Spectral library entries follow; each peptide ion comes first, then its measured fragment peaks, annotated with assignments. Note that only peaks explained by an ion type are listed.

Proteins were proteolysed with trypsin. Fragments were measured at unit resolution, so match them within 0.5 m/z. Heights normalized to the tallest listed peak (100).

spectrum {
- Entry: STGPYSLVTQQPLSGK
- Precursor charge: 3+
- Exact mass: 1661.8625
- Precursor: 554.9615
#MZ|rel_int|Ion
291.2|19.62|y3
403.4|18.45|b8++
429.9|82.55|y8++
444.9|26.45|b9-H2O++
479.4|25.79|y9++
501.4|100.00|y5
502.3|23.73|y5 13C
573.0|16.13|b11-H2O++
593.4|20.51|b6
629.4|49.28|y6
706.5|34.31|b7
737.9|44.64|y14++
757.5|25.02|y7
787.5|27.74|b8-H2O
805.4|40.52|b8
858.6|52.91|y8
859.5|20.13|y8 13C
}
Assignment confidence: secure, 99%